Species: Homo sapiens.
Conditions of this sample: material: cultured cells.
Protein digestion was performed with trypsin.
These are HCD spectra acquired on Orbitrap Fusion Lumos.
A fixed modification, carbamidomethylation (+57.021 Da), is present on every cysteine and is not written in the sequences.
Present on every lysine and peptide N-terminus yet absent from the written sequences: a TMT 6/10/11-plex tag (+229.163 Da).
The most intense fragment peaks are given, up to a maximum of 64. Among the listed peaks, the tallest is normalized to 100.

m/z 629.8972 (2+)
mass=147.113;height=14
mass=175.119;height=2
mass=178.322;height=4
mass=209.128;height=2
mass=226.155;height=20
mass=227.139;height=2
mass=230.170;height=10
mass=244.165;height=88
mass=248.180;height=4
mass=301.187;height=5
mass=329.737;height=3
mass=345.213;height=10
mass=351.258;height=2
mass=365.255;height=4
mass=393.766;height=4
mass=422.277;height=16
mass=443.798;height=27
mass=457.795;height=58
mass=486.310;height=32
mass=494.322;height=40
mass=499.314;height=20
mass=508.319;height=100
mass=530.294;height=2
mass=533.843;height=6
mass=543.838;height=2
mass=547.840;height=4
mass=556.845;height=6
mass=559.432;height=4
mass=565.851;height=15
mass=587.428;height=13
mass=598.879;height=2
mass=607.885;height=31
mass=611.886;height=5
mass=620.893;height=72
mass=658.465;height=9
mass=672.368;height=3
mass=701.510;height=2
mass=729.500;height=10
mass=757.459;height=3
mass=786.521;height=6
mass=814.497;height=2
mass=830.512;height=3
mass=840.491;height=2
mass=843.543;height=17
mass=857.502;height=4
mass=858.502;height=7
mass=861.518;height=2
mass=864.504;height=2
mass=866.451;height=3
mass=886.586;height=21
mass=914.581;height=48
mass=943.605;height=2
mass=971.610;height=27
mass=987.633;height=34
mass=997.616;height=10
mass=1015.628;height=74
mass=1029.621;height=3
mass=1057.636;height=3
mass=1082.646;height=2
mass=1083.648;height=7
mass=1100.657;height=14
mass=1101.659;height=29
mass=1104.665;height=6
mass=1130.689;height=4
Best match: KADTLPR
Estimated probability: 95%
Lower-ranked matches: -
Modified residues: only the fixed ones
Chemical formula: C50[13C]8H101N13[15N]2O15
Calculated mass: 1257.7811 Da
Precursor mass error: -1.0 ppm
Explained intensity: 15%
Backbone bonds with an ion: 4 of 6
From protein: Latent-transforming growth factor beta-binding protein 1 (LTBP1, Q14766)
Residues: 256-262
Species: Homo sapiens
Peaks accounted for: 175.119 y1 | 672.368 y6 | 587.428 b1 | 658.465 b2 | 987.633 b5 | 559.432 a1 | 620.893 precursor-H2O²⁺ | 230.170 cleaved tag